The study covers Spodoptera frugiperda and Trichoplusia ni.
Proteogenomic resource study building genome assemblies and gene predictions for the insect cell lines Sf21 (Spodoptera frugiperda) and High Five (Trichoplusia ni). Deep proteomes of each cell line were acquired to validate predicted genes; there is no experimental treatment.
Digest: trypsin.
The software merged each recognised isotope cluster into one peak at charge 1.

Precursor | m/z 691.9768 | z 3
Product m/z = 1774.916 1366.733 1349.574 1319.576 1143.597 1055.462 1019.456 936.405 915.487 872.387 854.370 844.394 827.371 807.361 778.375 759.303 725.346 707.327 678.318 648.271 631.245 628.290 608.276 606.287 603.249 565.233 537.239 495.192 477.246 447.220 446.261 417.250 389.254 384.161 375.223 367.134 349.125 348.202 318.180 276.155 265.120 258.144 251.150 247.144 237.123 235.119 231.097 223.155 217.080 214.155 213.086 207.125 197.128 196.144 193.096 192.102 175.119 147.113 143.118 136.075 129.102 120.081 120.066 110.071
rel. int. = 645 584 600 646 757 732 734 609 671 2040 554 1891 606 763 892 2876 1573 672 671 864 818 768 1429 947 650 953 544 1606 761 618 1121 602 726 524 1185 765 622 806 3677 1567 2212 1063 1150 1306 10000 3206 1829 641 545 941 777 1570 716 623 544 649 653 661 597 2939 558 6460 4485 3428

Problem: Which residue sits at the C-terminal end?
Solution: Threonine, i.e. T.

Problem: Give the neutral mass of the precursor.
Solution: 2072.909 Da. Working: subtract the proton mass 1.00728 from the m/z, then multiply by 3.

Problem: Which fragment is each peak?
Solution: 120.066 [y1+ +T], 628.290 [y5+], 725.346 [y6+ +P], 1055.462 [y9+ +SEN], 265.120 [b2+ +TY], 631.245 [b5+ +NDH], 759.303 [b6+ +Q], 872.387 [b7+ +L], 1019.456 [b8+ +F], 1349.574 [b11+ +SEN], 231.097 [y2-H2O+], 854.370 [b7-H2O+], 237.123 [a2+], 603.249 [a5+], 844.394 [a7+], 207.125 [PH-CO internal], 217.080 [SE internal], 223.155 [HI-CO internal], 235.119 [PH internal], 251.150 [HI internal], 348.202 [PHI internal], 367.134 [NDH internal], 477.246 [PHIE internal], 495.192 [NDHQ internal], 606.287 [PHIEE internal], 110.071 [H immonium], 120.081 [F immonium], 136.075 [Y immonium]

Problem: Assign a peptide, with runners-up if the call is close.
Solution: TYNDHQLFSENPHIEET
Confidence in the match: 0.99
Other contenders: none